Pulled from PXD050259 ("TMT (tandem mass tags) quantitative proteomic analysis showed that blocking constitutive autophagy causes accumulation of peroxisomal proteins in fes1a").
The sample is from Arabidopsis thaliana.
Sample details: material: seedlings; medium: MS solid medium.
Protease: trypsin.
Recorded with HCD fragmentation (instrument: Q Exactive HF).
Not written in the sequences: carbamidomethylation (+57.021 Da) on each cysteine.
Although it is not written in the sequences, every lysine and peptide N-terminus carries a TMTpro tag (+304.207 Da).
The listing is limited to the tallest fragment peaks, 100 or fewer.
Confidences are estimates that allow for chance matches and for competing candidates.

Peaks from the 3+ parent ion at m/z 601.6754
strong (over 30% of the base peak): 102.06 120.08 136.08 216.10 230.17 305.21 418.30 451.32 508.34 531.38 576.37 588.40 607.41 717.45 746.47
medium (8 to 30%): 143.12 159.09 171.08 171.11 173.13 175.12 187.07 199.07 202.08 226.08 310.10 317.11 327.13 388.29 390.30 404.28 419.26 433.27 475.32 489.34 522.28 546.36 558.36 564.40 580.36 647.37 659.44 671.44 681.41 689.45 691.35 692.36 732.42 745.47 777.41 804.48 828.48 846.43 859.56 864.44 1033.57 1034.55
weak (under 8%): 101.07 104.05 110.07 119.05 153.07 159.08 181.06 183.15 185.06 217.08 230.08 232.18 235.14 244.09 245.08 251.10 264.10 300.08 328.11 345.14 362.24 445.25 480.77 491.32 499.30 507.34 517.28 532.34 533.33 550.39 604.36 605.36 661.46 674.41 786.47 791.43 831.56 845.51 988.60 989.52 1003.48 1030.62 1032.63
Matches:
1. LIGESNDYVGK (firm, 99%)
Modifications: only the fixed ones; Elemental formula: C68[13C]14H133N15[15N]4O25; Monoisotopic mass: 1802.0071 Da; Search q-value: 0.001
Assigned peaks: y2 = 508.34; immonium Y = 136.08; y1 = 451.32; b1 = 418.30; b2 = 531.38; immonium E = 102.06; whole tag = 305.21; b3 = 588.40; y3 = 607.41; b4 = 717.45; a4 = 689.45; a1 = 390.30; int. SND = 317.11; b5 = 804.48; b5-H2O = 786.47; y2-NH3 = 491.32